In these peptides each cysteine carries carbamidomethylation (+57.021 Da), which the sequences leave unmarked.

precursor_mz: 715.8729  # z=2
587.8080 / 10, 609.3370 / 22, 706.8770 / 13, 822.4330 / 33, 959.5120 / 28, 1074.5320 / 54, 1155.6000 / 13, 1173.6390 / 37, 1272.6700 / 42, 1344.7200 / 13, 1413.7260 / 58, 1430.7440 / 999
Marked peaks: 609.3370 y5; 959.5120 y8; 1074.5320 y9; 1272.6700 y11; 1155.6000 y10-18; 706.8770 precursor-18^2; 1430.7440 precursor
Ranking:
  SAVVDHNVALSYR, probability 0.90
Molecular formula: C62H99N19O20
Theoretical neutral mass: 1429.7314 Da
Intensity explained: 89%
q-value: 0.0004
Measured neutral mass: 1429.731 Da
Order taken from the database: S1-A2, H6-V8, A9-R13

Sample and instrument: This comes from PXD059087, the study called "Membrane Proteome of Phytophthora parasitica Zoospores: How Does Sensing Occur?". The sample was obtained from Phytophthora nicotianae. Recorded for this sample: material: zoospore flagella membrane fraction; time: zoospore stage; medium: V8 liquid medium, then 2% water agar for 7 days, zoospores released in water; extract: membrane-enriched (Mem-PER), SDS-PAGE gel band in-gel tryptic digest. Digestion: trypsin. The instrument in this experiment was timsTOF Pro.